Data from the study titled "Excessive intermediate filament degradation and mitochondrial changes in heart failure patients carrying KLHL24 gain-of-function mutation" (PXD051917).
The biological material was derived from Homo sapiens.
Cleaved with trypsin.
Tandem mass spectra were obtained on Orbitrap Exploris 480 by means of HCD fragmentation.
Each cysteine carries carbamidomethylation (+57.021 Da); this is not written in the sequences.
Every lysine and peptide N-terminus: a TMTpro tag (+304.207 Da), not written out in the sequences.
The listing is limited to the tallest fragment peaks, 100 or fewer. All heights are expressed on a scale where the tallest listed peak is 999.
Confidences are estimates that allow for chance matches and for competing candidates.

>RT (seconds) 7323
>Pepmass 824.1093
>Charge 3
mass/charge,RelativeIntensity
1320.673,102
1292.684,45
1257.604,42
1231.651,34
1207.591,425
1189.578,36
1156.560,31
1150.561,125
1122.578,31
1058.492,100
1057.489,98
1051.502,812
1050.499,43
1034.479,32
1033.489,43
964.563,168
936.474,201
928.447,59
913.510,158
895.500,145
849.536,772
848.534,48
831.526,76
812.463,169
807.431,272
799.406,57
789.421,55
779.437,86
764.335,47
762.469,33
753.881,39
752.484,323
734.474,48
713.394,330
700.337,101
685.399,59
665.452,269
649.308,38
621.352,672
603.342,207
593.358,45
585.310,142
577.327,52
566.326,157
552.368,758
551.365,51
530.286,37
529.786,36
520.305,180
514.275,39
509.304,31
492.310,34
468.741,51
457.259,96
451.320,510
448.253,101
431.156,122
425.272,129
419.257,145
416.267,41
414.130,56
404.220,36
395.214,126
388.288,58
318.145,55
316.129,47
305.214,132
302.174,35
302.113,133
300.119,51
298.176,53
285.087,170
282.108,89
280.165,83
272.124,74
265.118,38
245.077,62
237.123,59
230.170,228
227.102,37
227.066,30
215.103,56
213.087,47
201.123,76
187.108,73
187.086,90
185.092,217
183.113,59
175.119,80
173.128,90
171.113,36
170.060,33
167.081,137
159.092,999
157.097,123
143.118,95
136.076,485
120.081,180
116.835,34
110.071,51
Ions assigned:
int. GL-CO 143.118
int. VG 157.097
imm W 159.092
int. PS-H2O 167.081
int. GL 171.113
int. SL-CO 173.128
int. SL-H2O 183.113
int. PS 185.092
int. DV-CO 187.108
int. SL 201.123
int. DP 213.087
int. DV 215.103
int. ED-H2O 227.066
int. ED 245.077
int. DVG 272.124
int. PSL-H2O 280.165
int. DPS-H2O 282.108
int. PSL 298.176
int. DPS 300.119
int. WD 302.113
cleaved tag 305.214
int. WE 316.129
y5-H2O 2+ 416.267
b1 419.257
y5 2+ 425.272
int. WED 431.156
y1 451.320
a2 492.310
b2 520.305
y2 552.368
a3 593.358
b3-H2O 603.342
b3 621.352
y3 665.452
y4-H2O 734.474
y4 752.484
a4 779.437
b4-H2O 789.421
b4 807.431
y5-H2O 831.526
y5 849.536
b5 936.474
y6 964.563
b6-H2O 1033.489
b6-NH3 1034.479
b6 1051.502
a7 1122.578
b7 1150.561
b8-H2O 1189.578
b8 1207.591
a9 1292.684
b9 1320.673
Likeliest peptide: NTTWEDVGLWDPSLTK
How sure: 0.99
Modifications: only the fixed ones | Elemental formula: C100[13C]14H174N22[15N]4O34 | Calculated monoisotopic mass: 2469.3037 Da | Precursor mass error: +1.0 ppm | Share of listed intensity explained: 69% | Backbone bonds with an ion: 15 of 15 | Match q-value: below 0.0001 | Species: Homo sapiens | Measured neutral mass: 2469.306 Da